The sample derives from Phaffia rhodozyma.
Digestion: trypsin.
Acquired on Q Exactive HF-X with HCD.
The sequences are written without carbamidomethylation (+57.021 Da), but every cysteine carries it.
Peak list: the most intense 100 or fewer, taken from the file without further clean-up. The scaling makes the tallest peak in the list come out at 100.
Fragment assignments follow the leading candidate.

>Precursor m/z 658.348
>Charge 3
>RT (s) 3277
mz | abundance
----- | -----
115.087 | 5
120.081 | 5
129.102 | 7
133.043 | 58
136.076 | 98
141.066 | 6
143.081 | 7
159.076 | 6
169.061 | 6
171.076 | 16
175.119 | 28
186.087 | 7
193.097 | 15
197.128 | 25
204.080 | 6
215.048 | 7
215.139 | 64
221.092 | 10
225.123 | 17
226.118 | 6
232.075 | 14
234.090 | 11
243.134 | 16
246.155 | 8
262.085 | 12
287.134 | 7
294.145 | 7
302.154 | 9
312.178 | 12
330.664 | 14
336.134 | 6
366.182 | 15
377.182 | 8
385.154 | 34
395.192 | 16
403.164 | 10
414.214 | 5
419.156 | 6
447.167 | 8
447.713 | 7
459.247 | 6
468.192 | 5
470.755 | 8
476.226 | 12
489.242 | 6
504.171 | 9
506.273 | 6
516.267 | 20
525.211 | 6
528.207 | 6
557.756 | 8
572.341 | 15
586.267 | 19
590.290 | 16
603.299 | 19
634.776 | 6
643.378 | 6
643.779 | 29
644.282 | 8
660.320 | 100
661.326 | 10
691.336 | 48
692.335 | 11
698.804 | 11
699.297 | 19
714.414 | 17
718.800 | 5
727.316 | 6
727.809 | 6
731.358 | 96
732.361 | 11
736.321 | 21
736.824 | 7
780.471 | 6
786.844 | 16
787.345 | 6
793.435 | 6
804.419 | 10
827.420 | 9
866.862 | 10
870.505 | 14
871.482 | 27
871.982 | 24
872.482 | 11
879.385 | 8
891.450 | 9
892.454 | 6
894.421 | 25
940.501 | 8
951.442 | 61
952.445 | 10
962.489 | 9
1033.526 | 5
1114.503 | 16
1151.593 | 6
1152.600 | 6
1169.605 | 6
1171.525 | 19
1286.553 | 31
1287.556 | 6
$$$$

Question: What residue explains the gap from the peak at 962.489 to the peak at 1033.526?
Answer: It works out to 71.037, which fits alanine (A) (residue mass 71.037).

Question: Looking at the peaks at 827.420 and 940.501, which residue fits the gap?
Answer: Gap 113.081: leucine or isoleucine (L/I), residue mass 113.084.

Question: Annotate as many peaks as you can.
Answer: 175.119 y1; 246.155 y2; 489.242 y4; 590.290 y5; 691.336 y6; 804.419 y7; 891.450 y8; 962.489 y9; 1033.526 y10; 793.435 y15 2+; 871.482 y17 2+; 232.075 b2; 827.420 b8; 414.214 b8 2+; 940.501 b9; 470.755 b9 2+; 506.273 b10 2+; 1169.605 b12; 287.134 y5-NH3 2+; 1151.593 b12-H2O; 204.080 a2; 133.043 imm. C(cam); 692.335 y6 iso1; 871.982 y17 2+ iso1; 872.482 y17 2+ iso2; 892.454 y8 iso1; 1152.600 b12-H2O iso1

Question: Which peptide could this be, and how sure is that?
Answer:
#1 ACGVSRPVIAASITTNEAR	99%